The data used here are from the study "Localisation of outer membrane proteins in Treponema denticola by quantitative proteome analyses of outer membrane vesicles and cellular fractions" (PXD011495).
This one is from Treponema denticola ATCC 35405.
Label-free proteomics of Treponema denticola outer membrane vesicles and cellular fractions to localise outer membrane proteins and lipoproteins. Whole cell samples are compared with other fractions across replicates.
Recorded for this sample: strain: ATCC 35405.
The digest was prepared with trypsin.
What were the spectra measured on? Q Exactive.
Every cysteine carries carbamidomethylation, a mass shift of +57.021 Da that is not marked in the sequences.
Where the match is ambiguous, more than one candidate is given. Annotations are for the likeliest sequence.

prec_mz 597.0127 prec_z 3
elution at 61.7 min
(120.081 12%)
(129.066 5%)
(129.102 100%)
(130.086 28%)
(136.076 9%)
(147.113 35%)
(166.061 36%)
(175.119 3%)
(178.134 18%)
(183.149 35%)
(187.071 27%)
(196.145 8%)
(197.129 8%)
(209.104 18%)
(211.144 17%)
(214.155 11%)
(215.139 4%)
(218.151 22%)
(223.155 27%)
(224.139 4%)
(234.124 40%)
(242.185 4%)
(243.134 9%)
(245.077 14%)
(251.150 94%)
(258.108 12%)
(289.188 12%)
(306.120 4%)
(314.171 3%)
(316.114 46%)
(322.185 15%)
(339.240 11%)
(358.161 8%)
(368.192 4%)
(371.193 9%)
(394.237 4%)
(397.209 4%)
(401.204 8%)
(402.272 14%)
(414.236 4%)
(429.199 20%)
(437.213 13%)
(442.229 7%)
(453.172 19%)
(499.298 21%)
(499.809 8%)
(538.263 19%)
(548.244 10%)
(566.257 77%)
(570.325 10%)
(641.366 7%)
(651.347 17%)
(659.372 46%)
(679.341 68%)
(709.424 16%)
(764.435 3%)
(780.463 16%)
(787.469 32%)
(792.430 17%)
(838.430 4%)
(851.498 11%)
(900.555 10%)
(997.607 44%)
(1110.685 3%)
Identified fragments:
147.113: y1 +K
218.151: y2 +A
289.188: y3 +A
402.272: y4 +L
659.372: y7 +GAE
787.469: y8 +K
394.237: y8(2+)
900.555: y9 +L
997.607: y10 +P
499.298: y10(2+)
1110.685: y11 +I
251.150: b2 +LH
322.185: b3 +A
437.213: b4 +D
566.257: b5 +E
679.341: b6 +I
792.430: b7 +I
129.102: y1-18
130.086: y1-17
641.366: y7-18
548.244: b5-18
223.155: a2
538.263: a5
651.347: a6
764.435: a7
129.066: internal GA
183.149: internal IP-28
187.071: internal AD
209.104: internal HA
211.144: internal IP
215.139: internal EI-28
242.185: internal LK
243.134: internal EI
245.077: internal DE
258.108: internal GAE
314.171: internal AEL
316.114: internal ADE
339.240: internal PLK
358.161: internal DEI
371.193: internal GAEL
429.199: internal ADEI
453.172: internal HADE
Peptide call: LHADEIIPLKGAELAAK
Confidence in the match: confident, 99%
Lower-ranked matches: none close
Error: +1.0 ppm
Explained intensity: 80%
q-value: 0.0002
Organism: Treponema denticola
Precursor neutral mass: 1788.016 Da
Stretches of unproven order: L1-H2, G11-E13